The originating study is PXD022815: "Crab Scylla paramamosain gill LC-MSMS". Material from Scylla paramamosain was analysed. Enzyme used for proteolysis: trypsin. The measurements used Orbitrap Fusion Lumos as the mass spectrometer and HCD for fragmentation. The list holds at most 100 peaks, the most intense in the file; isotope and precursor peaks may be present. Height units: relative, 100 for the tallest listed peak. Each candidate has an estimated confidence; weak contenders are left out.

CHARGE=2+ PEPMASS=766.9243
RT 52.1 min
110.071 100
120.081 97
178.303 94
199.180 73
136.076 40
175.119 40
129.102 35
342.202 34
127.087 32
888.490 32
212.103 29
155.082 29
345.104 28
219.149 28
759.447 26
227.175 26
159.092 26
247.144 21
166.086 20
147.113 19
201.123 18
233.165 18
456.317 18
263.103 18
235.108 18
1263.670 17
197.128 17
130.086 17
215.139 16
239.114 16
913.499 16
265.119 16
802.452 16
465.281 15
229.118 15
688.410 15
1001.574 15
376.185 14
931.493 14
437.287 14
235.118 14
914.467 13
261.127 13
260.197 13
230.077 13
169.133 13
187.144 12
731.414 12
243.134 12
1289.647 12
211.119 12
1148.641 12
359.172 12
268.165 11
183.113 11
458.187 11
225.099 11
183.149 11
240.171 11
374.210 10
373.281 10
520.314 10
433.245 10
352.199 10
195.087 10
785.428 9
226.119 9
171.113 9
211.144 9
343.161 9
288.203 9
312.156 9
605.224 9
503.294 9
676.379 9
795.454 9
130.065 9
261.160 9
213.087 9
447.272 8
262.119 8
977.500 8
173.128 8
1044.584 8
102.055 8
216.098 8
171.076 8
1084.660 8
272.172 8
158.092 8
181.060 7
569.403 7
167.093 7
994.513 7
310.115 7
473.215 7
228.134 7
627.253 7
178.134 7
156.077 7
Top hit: LIDFLEAGK[Carbamyl]TNLR
How sure: highly likely, 90%
Modified residues: carbamylation on K9
Mass error: -1.2 ppm
Matched intensity: 23%
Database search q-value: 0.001
Protein: RNA helicase (O3P69_008172, A0AAW0T0B3)
Protein positions: 244-256
Assigned peaks: 175.119 [y(1)], 288.203 [y(2)], 503.294 [y(4)], 731.414 [y(6)], 802.452 [y(7)], 931.493 [y(8)], 1044.584 [y(9)], 227.175 [b(2)], 342.202 [b(3)], 158.092 [y(1)-NH3], 785.428 [y(7)-NH3], 914.467 [y(8)-NH3], 1289.647 [y(11)-NH3], 199.180 [a(2)], 376.185 [internal IDF], 102.055 [immonium E], 120.081 [immonium F]